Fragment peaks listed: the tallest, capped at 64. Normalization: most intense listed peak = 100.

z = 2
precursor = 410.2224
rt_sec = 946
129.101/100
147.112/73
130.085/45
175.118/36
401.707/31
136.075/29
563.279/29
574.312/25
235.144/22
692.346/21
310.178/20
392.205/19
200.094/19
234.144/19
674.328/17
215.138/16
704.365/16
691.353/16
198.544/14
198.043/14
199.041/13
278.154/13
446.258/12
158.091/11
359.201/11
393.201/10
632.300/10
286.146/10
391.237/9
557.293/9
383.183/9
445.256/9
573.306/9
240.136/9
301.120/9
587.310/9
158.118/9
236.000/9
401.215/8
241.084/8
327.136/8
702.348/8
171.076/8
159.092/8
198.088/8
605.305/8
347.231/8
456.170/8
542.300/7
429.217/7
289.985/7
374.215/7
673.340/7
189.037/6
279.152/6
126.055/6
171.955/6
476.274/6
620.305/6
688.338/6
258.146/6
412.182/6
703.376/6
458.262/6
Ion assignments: y1-H2O = 129.101, y1-NH3 = 130.085, y1 = 147.112, b2-NH3 = 240.136, y2 = 278.154, y3-NH3 = 374.215, y3 = 391.237, precursor-H2O++ = 401.215, precursor-NH3++ = 401.707, b4-NH3 = 412.182, b4 = 429.217, b5 = 542.300, y5 = 563.279, b6 = 673.340, y6-NH3 = 674.328, y6 = 691.353
Candidate peptides: {"KQGDLMK": "99%"}
Theoretical neutral mass: 818.4320 Da | Precursor error: -2.2 ppm | Intensity explained: 41% | Bonds covered: 5 of 6 | Protein match: Catenin alpha-1 (CTNNA1, P35221) | Protein positions: 99-105 | Precursor neutral mass: 818.430 Da | Order taken from the database: G3-D4

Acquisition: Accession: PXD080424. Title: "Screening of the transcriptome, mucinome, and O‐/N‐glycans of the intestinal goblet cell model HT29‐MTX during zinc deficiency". The specimen is from Homo sapiens. Enzyme: trypsin. Tandem mass spectra were obtained on Orbitrap Eclipse by means of HCD fragmentation.